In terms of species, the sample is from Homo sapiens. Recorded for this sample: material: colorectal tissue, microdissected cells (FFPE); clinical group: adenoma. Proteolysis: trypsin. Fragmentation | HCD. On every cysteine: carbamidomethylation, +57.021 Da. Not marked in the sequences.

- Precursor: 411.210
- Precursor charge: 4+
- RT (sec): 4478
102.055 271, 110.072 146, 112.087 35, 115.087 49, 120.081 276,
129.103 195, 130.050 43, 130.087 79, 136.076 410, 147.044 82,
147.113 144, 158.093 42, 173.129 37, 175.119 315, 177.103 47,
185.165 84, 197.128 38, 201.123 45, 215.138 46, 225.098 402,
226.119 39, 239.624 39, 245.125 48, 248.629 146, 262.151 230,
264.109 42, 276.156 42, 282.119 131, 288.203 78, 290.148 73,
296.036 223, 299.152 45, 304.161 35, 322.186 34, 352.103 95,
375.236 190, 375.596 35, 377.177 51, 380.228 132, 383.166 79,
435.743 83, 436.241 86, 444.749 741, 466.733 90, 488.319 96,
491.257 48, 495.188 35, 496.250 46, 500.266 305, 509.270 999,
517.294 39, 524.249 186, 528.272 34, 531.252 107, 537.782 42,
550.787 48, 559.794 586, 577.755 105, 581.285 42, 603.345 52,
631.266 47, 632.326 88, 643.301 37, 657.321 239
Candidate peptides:
* SHGEITEERDILSR, probability 99%
PTMs: none | Molecular formula: C67H112N22O26 | Calculated monoisotopic mass: 1640.8118 Da | Backbone bonds with an ion: 11 of 13 | Source protein: Calcium-binding and coiled-coil domain-containing protein 1 (CALCOCO1, Q9P1Z2) | Location: 208-221 | Taxon: Homo sapiens | Residues whose order the peaks leave open: S1-H2, E4-I5
Ion assignments: 102.055 [Imm-E], 110.072 [Imm-H], 112.087 [Imm-R-NH3], 158.093 [y1-NH3], 173.129 [internal LS-CO], 175.119 [y1], 197.128 [internal IT-H2O], 201.123 [internal LS], 215.138 [internal IT], 225.098 [b2], 245.125 [y2-NH3], 262.151 [y2], 264.109 [b3-H2O], 282.119 [b3], 375.236 [y3], 380.228 [y6(2+)], 435.743 [y7-H2O(2+)], 436.241 [y7-NH3(2+)], 444.749 [y7(2+)], 488.319 [y4], 496.250 [a5], 500.266 [y8-H2O(2+)], 509.270 [y8(2+)], 524.249 [b5], 550.787 [y9-H2O(2+)], 559.794 [y9(2+)], 577.755 [b10(2+)], 603.345 [y5]